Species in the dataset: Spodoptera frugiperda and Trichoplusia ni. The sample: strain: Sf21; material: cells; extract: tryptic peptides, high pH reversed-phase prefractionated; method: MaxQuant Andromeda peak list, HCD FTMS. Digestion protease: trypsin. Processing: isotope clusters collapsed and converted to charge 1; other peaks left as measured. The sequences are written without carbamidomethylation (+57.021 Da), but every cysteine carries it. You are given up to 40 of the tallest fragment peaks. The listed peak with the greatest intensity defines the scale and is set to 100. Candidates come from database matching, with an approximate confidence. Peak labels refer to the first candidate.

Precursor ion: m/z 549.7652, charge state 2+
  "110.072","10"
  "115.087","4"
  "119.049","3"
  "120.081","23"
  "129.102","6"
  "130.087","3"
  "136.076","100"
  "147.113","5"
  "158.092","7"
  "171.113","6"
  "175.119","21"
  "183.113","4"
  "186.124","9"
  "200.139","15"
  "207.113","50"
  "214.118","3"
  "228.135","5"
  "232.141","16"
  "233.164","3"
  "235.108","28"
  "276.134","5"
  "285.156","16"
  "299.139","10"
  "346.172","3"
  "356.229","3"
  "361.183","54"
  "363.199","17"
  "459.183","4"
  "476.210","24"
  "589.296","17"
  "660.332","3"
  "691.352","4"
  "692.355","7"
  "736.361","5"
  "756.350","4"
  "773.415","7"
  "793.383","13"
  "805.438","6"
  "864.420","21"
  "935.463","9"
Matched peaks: y_1 +R 175.12, y_2 +G 232.14, y_3 +E 361.18, y_4 +N[+0.9840] 476.21, y_5 +L 589.30, y_6 +F 736.36, y_7 +G 793.38, y_8 +A 864.42, y_9 +A 935.46, b_2 +YA 235.11, y_1-NH3 158.09, y_4-NH3 459.18, a_2 207.11, internal AGF 276.13, Imm-F 120.08, Imm-Y 136.08
Sequences that fit:
#1 YAAGFLN[+0.9840]EGR (almost certain)
Mods: deamidation on N7 | Elemental formula: C49H71N13O16 | Calculated mass: 1097.5142 Da | Share of listed intensity explained: 72% | Residues whose order the peaks leave open: none